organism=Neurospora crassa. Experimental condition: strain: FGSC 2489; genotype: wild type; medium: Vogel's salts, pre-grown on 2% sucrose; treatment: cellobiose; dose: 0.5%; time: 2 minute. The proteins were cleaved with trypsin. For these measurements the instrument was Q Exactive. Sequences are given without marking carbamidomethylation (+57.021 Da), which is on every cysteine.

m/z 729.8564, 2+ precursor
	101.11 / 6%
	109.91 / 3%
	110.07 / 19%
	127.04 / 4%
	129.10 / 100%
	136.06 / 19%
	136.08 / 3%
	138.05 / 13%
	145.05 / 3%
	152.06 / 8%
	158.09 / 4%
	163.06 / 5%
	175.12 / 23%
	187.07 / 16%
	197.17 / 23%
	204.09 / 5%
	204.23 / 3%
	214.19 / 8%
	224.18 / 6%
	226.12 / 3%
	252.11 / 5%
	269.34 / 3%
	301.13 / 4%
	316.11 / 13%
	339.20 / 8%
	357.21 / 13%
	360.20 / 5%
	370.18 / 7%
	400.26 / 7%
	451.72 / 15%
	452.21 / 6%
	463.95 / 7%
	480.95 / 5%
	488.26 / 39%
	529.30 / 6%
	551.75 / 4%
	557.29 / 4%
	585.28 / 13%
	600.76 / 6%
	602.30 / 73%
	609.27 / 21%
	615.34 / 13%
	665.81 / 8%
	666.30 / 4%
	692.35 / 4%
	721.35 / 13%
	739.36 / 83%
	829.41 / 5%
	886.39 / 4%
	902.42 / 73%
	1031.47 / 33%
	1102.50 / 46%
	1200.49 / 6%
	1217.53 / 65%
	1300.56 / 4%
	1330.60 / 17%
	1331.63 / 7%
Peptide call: KIDAEYHNGANAR [99%]
PTMs: none
Error: -2.0 ppm
Explained intensity: 70%
Cleavages seen: 10 of 12
Protein match: Heat shock protein STI1 (NCU00714, Q7SET2)
Species: Neurospora crassa
Precursor neutral mass: 1457.698 Da
Fragment matches:
- 101.11: a1
- 110.07: imm H
- 136.08: imm Y
- 158.09: y1-NH3
- 175.12: y1
- 187.07: int DA
- 214.19: a2
- 224.18: b2-H2O
- 252.11: int HN
- 301.13: int YH
- 316.11: int DAE
- 339.20: b3-H2O
- 357.21: b3
- 360.20: y3
- 370.18: y7++
- 451.72: y8++
- 488.26: y5
- 529.30: a5
- 551.75: y10++
- 557.29: b5
- 585.28: y6-NH3
- 600.76: y11-NH3++
- 602.30: y6
- 609.27: y11++
- 665.81: y12++
- 721.35: p-NH3++
- 739.36: y7
- 902.42: y8
- 1031.47: y9
- 1102.50: y10
- 1217.53: y11